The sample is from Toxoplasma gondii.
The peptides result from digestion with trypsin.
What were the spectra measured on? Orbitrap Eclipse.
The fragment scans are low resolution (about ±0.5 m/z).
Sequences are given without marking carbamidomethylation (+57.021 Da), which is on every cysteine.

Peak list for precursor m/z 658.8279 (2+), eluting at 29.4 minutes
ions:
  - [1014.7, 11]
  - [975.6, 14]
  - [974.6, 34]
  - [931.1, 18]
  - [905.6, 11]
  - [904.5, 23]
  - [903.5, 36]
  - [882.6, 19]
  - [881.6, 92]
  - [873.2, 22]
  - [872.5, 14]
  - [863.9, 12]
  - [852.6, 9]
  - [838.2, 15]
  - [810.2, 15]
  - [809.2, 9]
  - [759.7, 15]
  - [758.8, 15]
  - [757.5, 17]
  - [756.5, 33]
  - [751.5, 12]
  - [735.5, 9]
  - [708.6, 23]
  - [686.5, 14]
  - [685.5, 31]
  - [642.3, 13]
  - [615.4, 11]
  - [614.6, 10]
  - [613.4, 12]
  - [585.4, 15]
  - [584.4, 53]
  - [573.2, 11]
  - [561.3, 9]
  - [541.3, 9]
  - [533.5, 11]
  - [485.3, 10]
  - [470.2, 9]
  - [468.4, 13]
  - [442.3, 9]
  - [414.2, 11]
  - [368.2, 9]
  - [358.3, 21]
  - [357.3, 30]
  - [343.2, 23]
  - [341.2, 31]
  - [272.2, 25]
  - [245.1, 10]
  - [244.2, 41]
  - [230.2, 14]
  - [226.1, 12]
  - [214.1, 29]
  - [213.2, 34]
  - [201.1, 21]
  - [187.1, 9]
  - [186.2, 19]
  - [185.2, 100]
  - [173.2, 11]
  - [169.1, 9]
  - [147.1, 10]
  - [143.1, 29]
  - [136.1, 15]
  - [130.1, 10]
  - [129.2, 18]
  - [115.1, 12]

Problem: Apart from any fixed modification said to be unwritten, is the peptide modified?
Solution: None to report.

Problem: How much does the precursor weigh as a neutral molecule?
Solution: The calculation (m/z − 1.00728) × 2 returns 1315.641 Da.

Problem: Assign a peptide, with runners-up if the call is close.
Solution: AAAEAFATPQDPK [very strong]

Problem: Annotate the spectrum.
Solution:
y1 +K 147.1
y2 +P 244.2
y5 +PQD 584.4
y6 +T 685.5
y7 +A 756.5
y8 +F 903.5
y9 +A 974.6
b2 +AA 143.1
b3 +A 214.1
b4 +E 343.2
b5 +A 414.2
b6 +F 561.3
y1-H2O 129.2
y3-H2O 341.2
y4-NH3 470.2
a2 115.1
y5 isotope 585.4
y6 isotope 686.5
y7 isotope 757.5
y8 isotope 904.5
y9 isotope 975.6